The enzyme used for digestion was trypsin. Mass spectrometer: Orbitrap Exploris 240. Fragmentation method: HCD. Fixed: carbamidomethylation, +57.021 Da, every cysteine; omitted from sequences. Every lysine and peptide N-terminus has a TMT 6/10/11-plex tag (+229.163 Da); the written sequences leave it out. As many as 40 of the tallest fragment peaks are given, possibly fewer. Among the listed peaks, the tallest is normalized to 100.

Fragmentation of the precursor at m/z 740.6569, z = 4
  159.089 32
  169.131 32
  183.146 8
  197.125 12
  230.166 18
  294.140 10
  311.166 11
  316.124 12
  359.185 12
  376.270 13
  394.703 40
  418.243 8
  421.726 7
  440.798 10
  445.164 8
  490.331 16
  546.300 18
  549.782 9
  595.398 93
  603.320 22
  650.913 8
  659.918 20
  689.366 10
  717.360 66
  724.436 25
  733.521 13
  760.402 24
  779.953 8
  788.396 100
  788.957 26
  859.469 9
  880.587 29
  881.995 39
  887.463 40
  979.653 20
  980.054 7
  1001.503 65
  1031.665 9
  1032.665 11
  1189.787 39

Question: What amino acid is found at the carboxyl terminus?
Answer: Lysine, K.

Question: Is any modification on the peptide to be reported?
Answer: No modifications to list.

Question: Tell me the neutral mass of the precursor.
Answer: Applying (m/z − 1.00728) × 4 yields 2958.598 Da.

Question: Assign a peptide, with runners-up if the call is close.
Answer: TSQGNAVNPVWEEEPIVFKK, 99%

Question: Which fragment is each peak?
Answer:
m/z 159.089: immonium W
m/z 169.131: internal-PV-CO
m/z 197.125: internal-PV
m/z 230.166: intact tag
m/z 311.166: internal-VNP
m/z 316.124: internal-WE
m/z 376.270: y1
m/z 418.243: b2
m/z 440.798: y3^2
m/z 445.164: internal-WEE
m/z 490.331: y4^2
m/z 546.300: b3
m/z 595.398: y6^2
m/z 603.320: b4
m/z 650.913: y7-H2O^2
m/z 659.918: y7^2
m/z 689.366: a5
m/z 717.360: b5
m/z 724.436: y8^2
m/z 733.521: y2
m/z 760.402: a6
m/z 779.953: y9-H2O^2
m/z 788.396: b6
m/z 788.957: y9^2
m/z 859.469: a7
m/z 880.587: y3
m/z 881.995: y10^2
m/z 887.463: b7
m/z 979.653: y4
m/z 980.054: y12^2
m/z 1001.503: b8
m/z 1189.787: y6